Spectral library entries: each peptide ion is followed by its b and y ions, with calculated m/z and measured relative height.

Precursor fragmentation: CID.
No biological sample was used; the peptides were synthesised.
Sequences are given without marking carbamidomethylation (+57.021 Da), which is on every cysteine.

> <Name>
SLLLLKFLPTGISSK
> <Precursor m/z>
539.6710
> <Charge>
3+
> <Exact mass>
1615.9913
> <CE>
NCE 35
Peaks
161.092=0.003 "y3^2"
201.123=0.203 "b2"
234.145=0.013 "y2"
246.145=0.012 "y5^2"
314.207=0.169 "b3"
321.177=0.020 "y3"
345.195=0.585 "y7^2"
401.737=0.040 "y8^2"
408.273=0.089 "b7^2"
427.292=0.218 "b4"
434.261=0.046 "y4"
464.815=0.442 "b8^2"
475.271=0.065 "y9^2"
491.282=0.103 "y5"
513.341=0.206 "b9^2"
540.376=0.020 "b5"
592.330=0.106 "y6"
592.376=0.106 "b11^2"
595.861=0.215 "y11^2"
648.918=0.040 "b12^2"
652.403=0.265 "y12^2"
668.471=0.120 "b6"
689.383=0.629 "y7"
692.434=0.021 "b13^2"
708.945=1.000 "y13^2"
735.950=0.869 "b14^2"
765.487=0.016 "y14^2"
802.467=0.027 "y8"
815.539=0.166 "b7"
928.623=0.256 "b8"
949.535=0.038 "y9"
1126.723=0.003 "b10"

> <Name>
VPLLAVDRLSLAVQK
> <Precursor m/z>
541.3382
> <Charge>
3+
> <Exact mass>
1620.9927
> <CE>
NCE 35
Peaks
197.128=0.054 "b2"
223.142=0.001 "y4^2"
275.171=0.004 "y2"
279.684=0.001 "y5^2"
310.213=0.045 "b3"
323.200=0.001 "y6^2"
374.240=0.006 "y3"
379.742=0.002 "y7^2"
423.297=0.049 "b4"
432.769=0.035 "b8^2"
445.277=0.018 "y4"
457.793=0.046 "y8^2"
489.311=0.027 "b9^2"
494.334=0.040 "b5"
515.306=0.033 "y9^2"
532.827=0.018 "b10^2"
558.361=0.012 "y5"
564.840=0.106 "y10^2"
589.369=0.007 "b11^2"
593.402=0.007 "b6"
600.359=0.589 "y11^2"
624.887=0.030 "b12^2"
645.393=0.029 "y6"
656.901=0.569 "y12^2"
674.422=0.019 "b13^2"
708.429=0.013 "b7"
713.443=1.000 "y13^2"
738.451=0.011 "b14^2"
758.477=0.015 "y7"
761.969=0.453 "y14^2"
864.530=0.006 "b8"
914.578=0.002 "y8"
977.614=0.002 "b9"
1029.605=0.001 "y9"
1064.646=0.001 "b10"
1128.674=0.001 "y10"
1177.730=0.002 "b11"
1248.767=0.005 "b12"
1347.836=0.001 "b13"

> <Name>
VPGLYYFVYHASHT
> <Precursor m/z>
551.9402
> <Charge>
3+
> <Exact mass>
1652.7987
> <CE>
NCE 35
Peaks
197.128=0.047 "b2"
208.100=0.001 "y4^2"
254.150=0.018 "b3"
257.124=0.020 "y2"
276.630=0.027 "y5^2"
344.156=0.025 "y3"
358.162=0.058 "y6^2"
367.234=0.051 "b4"
407.696=0.022 "y7^2"
415.194=0.073 "y4"
481.230=0.049 "y8^2"
530.297=0.063 "b5"
562.762=0.056 "y9^2"
620.313=0.041 "b10^2"
644.293=0.444 "y10^2"
655.832=0.037 "b11^2"
693.361=0.031 "b6"
699.348=0.025 "b12^2"
700.835=0.099 "y11^2"
715.316=0.132 "y6"
729.346=1.000 "y12^2"
767.878=0.133 "b13^2"
777.872=0.311 "y13^2"
814.384=0.042 "y7"
840.429=0.084 "b7"
939.497=0.050 "b8"
961.453=0.040 "y8"
1102.561=0.021 "b9"
1124.516=0.017 "y9"
1239.620=0.001 "b10"
1287.579=0.004 "y10"
1310.657=0.001 "b11"
1397.689=0.002 "b12"
1400.663=0.001 "y11"

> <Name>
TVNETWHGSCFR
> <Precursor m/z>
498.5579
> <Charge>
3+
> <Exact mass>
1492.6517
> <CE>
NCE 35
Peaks
175.119=0.003 "y1"
201.123=0.067 "b2"
285.129=0.002 "y4^2"
315.166=0.003 "b3"
322.187=0.001 "y2"
382.169=0.006 "y6^2"
434.701=0.004 "b7^2"
444.209=0.007 "b4"
463.212=0.003 "b8^2"
475.208=0.012 "y7^2"
482.218=0.005 "y3"
506.728=0.001 "b9^2"
525.732=0.018 "y8^2"
545.257=0.002 "b5"
569.250=0.003 "y4"
590.254=0.028 "y9^2"
626.271=0.005 "y5"
647.275=1.000 "y10^2"
696.809=0.016 "y11^2"
731.336=0.001 "b6"
763.330=0.003 "y6"
868.395=0.001 "b7"
949.410=0.001 "y7"
1050.457=0.001 "y8"

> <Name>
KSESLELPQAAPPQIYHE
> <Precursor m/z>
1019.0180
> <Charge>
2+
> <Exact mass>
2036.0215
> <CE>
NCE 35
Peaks
285.119=0.003 "y2"
345.177=0.004 "b3"
432.209=0.008 "b4"
448.183=0.026 "y3"
513.256=0.003 "y9^2"
542.288=0.007 "b10^2"
545.293=0.032 "b5"
561.267=0.018 "y4"
577.285=0.008 "y10^2"
577.806=0.008 "b11^2"
626.333=0.008 "b12^2"
674.336=0.082 "b6"
674.859=0.028 "b13^2"
682.354=0.009 "y12^2"
689.325=0.013 "y5"
738.888=0.030 "b14^2"
786.378=0.050 "y6"
787.420=0.332 "b7"
795.430=0.016 "b15^2"
803.417=0.028 "y14^2"
876.962=0.026 "b16^2"
883.431=1.000 "y7"
884.472=0.479 "b8"
911.455=0.013 "y16^2"
945.491=0.615 "b17^2"
954.468=0.226 "y8"
1012.531=0.008 "b9"
1025.505=0.013 "y9"
1083.568=0.109 "b10"
1153.564=0.028 "y10"
1154.605=0.654 "b11"
1250.616=0.572 "y11"
1251.658=0.417 "b12"
1348.711=0.024 "b13"
1363.700=0.101 "y12"
1476.769=0.025 "b14"
1492.743=0.033 "y13"
1589.853=0.049 "b15"
1605.827=0.017 "y14"
1692.859=0.020 "y15"
1752.917=0.025 "b16"
1821.902=0.001 "y16"
1908.934=0.006 "y17"

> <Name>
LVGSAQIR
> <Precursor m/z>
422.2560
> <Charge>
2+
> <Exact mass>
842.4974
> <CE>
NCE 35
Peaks
175.119=0.033 "y1"
213.160=0.333 "b2"
244.153=0.002 "y4^2"
270.181=0.022 "b3"
288.203=0.019 "y2"
316.180=0.010 "y6^2"
357.213=0.033 "b4"
365.714=0.027 "y7^2"
416.262=0.098 "y3"
428.250=0.005 "b5"
487.299=0.042 "y4"
556.309=0.010 "b6"
574.331=0.032 "y5"
631.352=1.000 "y6"
669.393=0.023 "b7"
730.421=0.023 "y7"

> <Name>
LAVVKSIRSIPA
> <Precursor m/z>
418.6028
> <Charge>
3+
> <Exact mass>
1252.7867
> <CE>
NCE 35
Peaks
185.128=0.117 "b2"
187.108=0.141 "y2"
256.184=0.001 "b5^2"
272.166=0.001 "y5^2"
284.197=0.029 "b3"
299.700=0.001 "b6^2"
300.192=0.002 "y3"
372.224=0.003 "y7^2"
383.265=0.033 "b4"
387.224=0.002 "y4"
485.806=0.075 "y9^2"
511.360=0.007 "b5"
534.350=0.303 "b10^2"
535.340=1.000 "y10^2"
543.325=0.007 "y5"
570.859=0.214 "y11^2"
582.877=0.009 "b11^2"
598.392=0.001 "b6"
656.409=0.003 "y6"
711.476=0.003 "b7"
743.441=0.011 "y7"
867.577=0.002 "b8"
871.536=0.003 "y8"
954.609=0.007 "b9"
970.604=0.001 "y9"

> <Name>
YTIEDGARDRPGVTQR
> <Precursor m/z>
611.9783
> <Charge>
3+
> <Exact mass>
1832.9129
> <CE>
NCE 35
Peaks
175.119=0.041 "y1"
252.150=0.008 "y4^2"
265.118=0.123 "b2"
303.178=0.035 "y2"
329.188=0.075 "y6^2"
378.202=0.027 "b3"
404.225=0.056 "y3"
407.238=1.000 "y7^2"
464.752=0.082 "y8^2"
503.294=0.256 "y4"
507.245=0.086 "b4"
511.233=0.054 "b9^2"
560.315=0.111 "y5"
578.321=0.074 "y10^2"
589.283=0.833 "b10^2"
606.831=0.244 "y11^2"
622.272=0.080 "b5"
657.368=0.680 "y6"
664.345=0.120 "y12^2"
666.321=0.046 "b12^2"
679.293=0.048 "b6"
715.855=0.023 "b13^2"
728.866=0.098 "y13^2"
750.330=0.028 "b7"
766.379=0.056 "b14^2"
785.408=0.145 "y14^2"
813.469=0.112 "y7"
830.408=0.349 "b15^2"
835.932=0.053 "y15^2"
906.432=0.048 "b8"
928.496=0.017 "y8"
1021.458=0.371 "b9"
1155.634=0.003 "y10"
1177.560=0.003 "b10"

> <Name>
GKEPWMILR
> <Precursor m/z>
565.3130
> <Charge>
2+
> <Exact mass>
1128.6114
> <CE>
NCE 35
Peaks
175.119=0.014 "y1"
186.124=0.118 "b2"
266.667=0.001 "y4^2"
288.203=0.060 "y2"
315.166=0.225 "b3"
359.707=0.019 "y5^2"
365.173=0.001 "b6^2"
401.287=0.049 "y3"
408.233=0.045 "y6^2"
412.219=0.006 "b4"
421.715=0.002 "b7^2"
472.755=0.019 "y7^2"
478.257=0.003 "b8^2"
532.328=0.057 "y4"
536.802=0.046 "y8^2"
598.298=0.008 "b5"
718.407=0.040 "y5"
729.339=0.014 "b6"
815.460=1.000 "y6"
842.423=0.021 "b7"
944.502=0.367 "y7"
955.507=0.027 "b8"

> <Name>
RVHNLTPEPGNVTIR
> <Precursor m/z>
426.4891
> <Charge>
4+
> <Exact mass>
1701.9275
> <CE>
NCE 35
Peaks
128.592=0.008 "b2^2"
131.750=0.002 "b3^3"
169.764=0.004 "b4^3"
175.119=0.052 "y1"
195.129=0.023 "y3^2"
197.121=0.026 "b3^2"
207.459=0.024 "b5^3"
241.142=0.021 "b6^3"
244.663=0.084 "y4^2"
254.143=0.033 "b4^2"
256.177=0.016 "b2"
273.493=0.021 "b7^3"
288.203=0.143 "y2"
301.685=0.121 "y5^2"
310.685=0.073 "b5^2"
316.507=0.062 "b8^3"
330.195=0.017 "y6^2"
348.858=0.081 "b9^3"
361.209=0.137 "b6^2"
367.865=0.185 "b10^3"
378.722=0.175 "y7^2"
389.251=0.764 "y3"
393.236=0.051 "b3"
405.879=0.552 "b11^3"
438.902=0.485 "b12^3"
443.243=0.017 "y8^2"
472.585=0.121 "b13^3"
474.257=0.544 "b8^2"
483.260=0.063 "y13^3"
488.319=0.270 "y4"
491.769=0.055 "y9^2"
507.279=0.051 "b4"
510.279=0.079 "b14^3"
516.283=0.064 "y14^3"
542.293=0.118 "y10^2"
551.294=0.311 "b10^2"
598.835=0.010 "y11^2"
602.362=0.104 "y5"
608.315=1.000 "b11^2"
620.363=0.016 "b5"
657.849=0.048 "b12^2"
659.383=0.022 "y6"
708.373=0.018 "b13^2"
721.410=0.056 "b6"
724.386=0.011 "y13^2"
756.436=0.022 "y7"
764.915=0.003 "b14^2"
818.463=0.002 "b7"
947.506=0.003 "b8"
982.532=0.001 "y9"

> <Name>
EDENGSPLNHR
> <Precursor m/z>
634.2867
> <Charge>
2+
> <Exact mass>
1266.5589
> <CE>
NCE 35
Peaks
245.077=0.066 "b2"
312.178=0.332 "y2"
318.682=0.088 "y5^2"
362.198=0.039 "y6^2"
374.119=0.074 "b3"
390.709=0.089 "y7^2"
426.221=0.393 "y3"
447.731=0.310 "y8^2"
488.162=0.052 "b4"
512.252=1.000 "y9^2"
539.305=0.097 "y4"
545.184=0.067 "b5"
547.231=0.047 "b10^2"
569.765=0.437 "y10^2"
632.216=0.002 "b6"
636.358=0.020 "y5"
723.390=0.411 "y6"
729.269=0.006 "b7"
780.411=0.557 "y7"
842.353=0.049 "b8"
894.454=0.323 "y8"
956.396=0.042 "b9"
1023.497=0.096 "y9"
1093.454=0.159 "b10"
1138.524=0.054 "y10"

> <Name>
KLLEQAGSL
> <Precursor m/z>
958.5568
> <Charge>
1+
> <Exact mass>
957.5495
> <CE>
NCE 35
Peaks
276.155=0.002 "y3"
347.193=0.022 "y4"
355.270=0.021 "b3"
475.251=0.070 "y5"
484.313=0.200 "b4"
604.294=0.057 "y6"
612.372=0.241 "b5"
683.409=0.664 "b6"
717.378=0.103 "y7"
740.430=0.392 "b7"
827.462=1.000 "b8"
830.462=0.102 "y8"